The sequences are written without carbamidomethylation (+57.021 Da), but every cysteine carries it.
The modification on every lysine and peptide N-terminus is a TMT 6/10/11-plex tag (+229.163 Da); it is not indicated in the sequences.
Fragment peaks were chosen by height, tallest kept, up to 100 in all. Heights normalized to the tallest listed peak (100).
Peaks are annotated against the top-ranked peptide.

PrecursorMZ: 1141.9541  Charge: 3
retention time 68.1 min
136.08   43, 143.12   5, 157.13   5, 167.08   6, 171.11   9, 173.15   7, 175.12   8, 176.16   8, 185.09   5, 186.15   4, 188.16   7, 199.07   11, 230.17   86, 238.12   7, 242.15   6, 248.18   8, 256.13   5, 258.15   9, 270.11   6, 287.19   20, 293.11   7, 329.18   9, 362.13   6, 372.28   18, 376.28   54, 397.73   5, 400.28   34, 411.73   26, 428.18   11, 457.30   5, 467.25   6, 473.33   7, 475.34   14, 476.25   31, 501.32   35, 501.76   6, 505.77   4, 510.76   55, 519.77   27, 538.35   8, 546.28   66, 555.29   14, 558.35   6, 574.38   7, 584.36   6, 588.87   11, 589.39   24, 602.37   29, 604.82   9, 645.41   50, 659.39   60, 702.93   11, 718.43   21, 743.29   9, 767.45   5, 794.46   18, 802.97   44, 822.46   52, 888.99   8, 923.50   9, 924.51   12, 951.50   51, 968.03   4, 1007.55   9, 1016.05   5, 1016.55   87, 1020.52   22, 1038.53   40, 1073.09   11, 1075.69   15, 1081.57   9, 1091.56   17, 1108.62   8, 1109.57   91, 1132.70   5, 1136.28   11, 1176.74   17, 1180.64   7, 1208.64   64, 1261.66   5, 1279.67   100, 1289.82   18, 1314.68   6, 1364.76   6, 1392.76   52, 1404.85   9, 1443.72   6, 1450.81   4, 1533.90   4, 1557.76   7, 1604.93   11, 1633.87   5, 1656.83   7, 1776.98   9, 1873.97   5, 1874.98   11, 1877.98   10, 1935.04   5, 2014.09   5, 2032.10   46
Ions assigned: y1+ +K at 376.28, y2+ +V at 475.34, y3+ +N at 589.39, y4+ +E at 718.43, y5+ +K at 1075.69, y5++ at 538.35, y6+ +T at 1176.74, y6++ at 588.87, y7+ +L at 1289.82, y7++ at 645.41, y8+ +D at 1404.85, y8++ at 702.93, y9+ +E at 1533.90, y9++ at 767.45, y10+ +A at 1604.93, y10++ at 802.97, y12+ +GD at 1776.98, y12++ at 888.99, y13++ +A at 924.51, y14+ +S at 1935.04, y14++ at 968.03, y15+ +P at 2032.10, y15++ at 1016.55, y16++ +I at 1073.09, y17++ +A at 1108.62, b1+ +G at 287.19, b2+ +L at 400.28, b3+ +T at 501.32, b4+ +T at 602.37, b5+ +G at 659.39, b6+ +Y at 822.46, b7+ +E at 951.50, b8+ +S at 1038.53, b9+ +A at 1109.57, b10+ +V at 1208.64, b11+ +A at 1279.67, b12+ +I at 1392.76, y10-NH3++ at 794.46, y15-H2O+ at 2014.09, y15-H2O++ at 1007.55, b4-H2O+ at 584.36, b8-H2O+ at 1020.52, b9-H2O+ at 1091.56, b11-H2O+ at 1261.66, a2+ at 372.28, a3+ at 473.33, a4+ at 574.38, a7+ at 923.50, a9+ at 1081.57, a10+ at 1180.64, a12+ at 1364.76, parent-NH3+++ at 1136.28, int(AV-CO) at 143.12, int(PS-H2O) at 167.08, int(AV) at 171.11, int(PS) at 185.09, int(PSA-H2O) at 238.12, int(AVA) at 242.15, int(PSA) at 256.13, int(SAV) at 258.15, int(YE) at 293.11, int(SAVA) at 329.18, int(PSAGD) at 428.18, imm. Y at 136.08, intact tag at 230.17
Hits: {"GLTTGYESAVAIPSAGDAEDLTKENVK": "confident, 99%"}
Formula: C141[13C]12H250N33[15N]3O51; Theoretical neutral mass: 3422.8389 Da; Precursor mass error: +0.4 ppm; Bonds covered: 25 of 26; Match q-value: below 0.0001; Source protein: Photosystem II extrinsic protein O (psbO, P11472); Residues: 191-217; Protein's organism: Synechococcus elongatus; Measured neutral mass: 3422.840 Da; Stretches of unproven order: G16-D17

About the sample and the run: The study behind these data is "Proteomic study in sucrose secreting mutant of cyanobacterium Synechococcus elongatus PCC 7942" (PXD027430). Species of origin: Synechococcus elongatus PCC 7942 = FACHB-805. Conditions of this sample: strain: PCC 7942. The proteins had been digested by trypsin. The spectra were recorded on Q Exactive HF.